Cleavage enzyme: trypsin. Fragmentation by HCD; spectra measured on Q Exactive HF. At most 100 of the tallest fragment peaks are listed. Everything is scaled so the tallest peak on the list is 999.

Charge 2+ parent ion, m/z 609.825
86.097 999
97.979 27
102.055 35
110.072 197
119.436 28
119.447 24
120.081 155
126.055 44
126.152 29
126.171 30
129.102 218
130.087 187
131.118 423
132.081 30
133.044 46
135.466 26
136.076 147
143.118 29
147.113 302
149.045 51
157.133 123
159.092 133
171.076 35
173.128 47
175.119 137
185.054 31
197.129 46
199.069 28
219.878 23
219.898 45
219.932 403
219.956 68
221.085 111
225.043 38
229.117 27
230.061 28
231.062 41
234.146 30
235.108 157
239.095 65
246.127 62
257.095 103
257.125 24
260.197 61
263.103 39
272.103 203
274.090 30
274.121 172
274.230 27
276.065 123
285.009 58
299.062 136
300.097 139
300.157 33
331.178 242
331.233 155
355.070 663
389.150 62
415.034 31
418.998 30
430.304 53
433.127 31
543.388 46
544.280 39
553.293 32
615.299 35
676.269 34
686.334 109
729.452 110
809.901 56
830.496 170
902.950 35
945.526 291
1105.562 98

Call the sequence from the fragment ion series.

From precursor m/z 609.825 and charge 2+, the neutral mass comes to 1217.635 Da.

y series | from C-terminus | start H2O + H+ (19.018):
y1 147.113: +128.095 = K
y2 260.197: +113.084 = L/I
y3 331.233: +71.036 = A
y4 430.304: +99.071 = V
y5 543.388: +113.084 = L/I
y(n) 729.452: +186.064 = possibly W, or A + D, or E + G
y(n) 830.496: +101.044 = T
y(n) 945.526: +115.030 = D
y(n) 1105.562: +160.036 = C(+57.02)
Difference between MH+ and the last y ion: 113.08 = L/I

b ladder, starting at 1.007 for a proton, read from the N-terminus:
b2 274.121: +273.114 = possibly C(+57.02) + L/I, or S + W
b3 389.150: +115.029 = D
b(n) 676.269: +287.119 = possibly T + W

From these steps alone: LC[Carbamidomethyl]DT[gap 186.064]LVALK. Read L as L or I.

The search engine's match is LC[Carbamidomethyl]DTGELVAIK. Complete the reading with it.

GE accounts for the 186.064 gap (calc. 186.064).
Peptide mass: 1217.633 Da (calculated).

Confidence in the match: 99%
Ion assignments:
86.097,imm. L/I
102.055,imm. E
129.102,y1-H2O
130.087,y1-NH3
133.044,imm. C(cam)
147.113,y1
246.127,a2
260.197,y2
274.121,b2
300.157,internal-GEL
331.233,y3
389.150,b3
430.304,y4
543.388,y5
544.280,y10-H2O++
676.269,b6
729.452,y7
830.496,y8
945.526,y9
1105.562,y10